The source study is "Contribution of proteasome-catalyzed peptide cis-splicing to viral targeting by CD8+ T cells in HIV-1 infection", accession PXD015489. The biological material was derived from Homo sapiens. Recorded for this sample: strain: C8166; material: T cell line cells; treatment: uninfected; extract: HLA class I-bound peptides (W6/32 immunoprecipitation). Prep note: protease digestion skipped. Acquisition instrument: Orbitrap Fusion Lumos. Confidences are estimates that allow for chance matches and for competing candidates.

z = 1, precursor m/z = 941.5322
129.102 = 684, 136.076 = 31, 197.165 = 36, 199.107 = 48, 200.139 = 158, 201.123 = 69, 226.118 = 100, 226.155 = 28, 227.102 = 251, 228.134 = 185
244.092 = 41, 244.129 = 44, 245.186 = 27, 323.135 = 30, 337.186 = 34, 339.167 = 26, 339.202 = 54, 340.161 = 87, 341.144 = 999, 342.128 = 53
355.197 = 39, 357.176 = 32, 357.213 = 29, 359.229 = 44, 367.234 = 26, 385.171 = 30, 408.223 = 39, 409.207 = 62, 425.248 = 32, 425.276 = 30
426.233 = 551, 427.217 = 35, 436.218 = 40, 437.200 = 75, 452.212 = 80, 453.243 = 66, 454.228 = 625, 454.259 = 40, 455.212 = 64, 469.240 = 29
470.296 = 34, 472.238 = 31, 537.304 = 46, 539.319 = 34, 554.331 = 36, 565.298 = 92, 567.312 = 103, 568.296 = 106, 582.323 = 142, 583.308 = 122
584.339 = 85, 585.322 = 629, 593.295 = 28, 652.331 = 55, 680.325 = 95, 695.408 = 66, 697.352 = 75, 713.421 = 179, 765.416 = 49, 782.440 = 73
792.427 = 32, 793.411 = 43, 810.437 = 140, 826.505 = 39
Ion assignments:
201.123 → a2
245.186 → y2
323.135 → PEN-H2O internal
337.186 → KPE-H2O internal
339.167 → ENI-H2O internal
341.144 → PEN internal
355.197 → KPE internal
357.176 → ENI internal
357.213 → b3
359.229 → y3
454.228 → PENI internal
469.240 → KPEN internal
565.298 → b5-H2O
567.312 → y5-H2O
568.296 → y5-NH3
583.308 → b5
585.322 → y5
680.325 → b6-NH3
695.408 → y6-H2O
697.352 → b6
713.421 → y6
782.440 → a7
792.427 → b7-H2O
793.411 → b7-NH3
810.437 → b7
826.505 → y7
ID: DLKPENIL
Reliability: long shot
Other possibilities: DIKPENIL (long shot); DLKPENLL (long shot); DIKPENLL (long shot)
These differ only by I and L, which have the same mass.
Measured neutral mass: 940.525 Da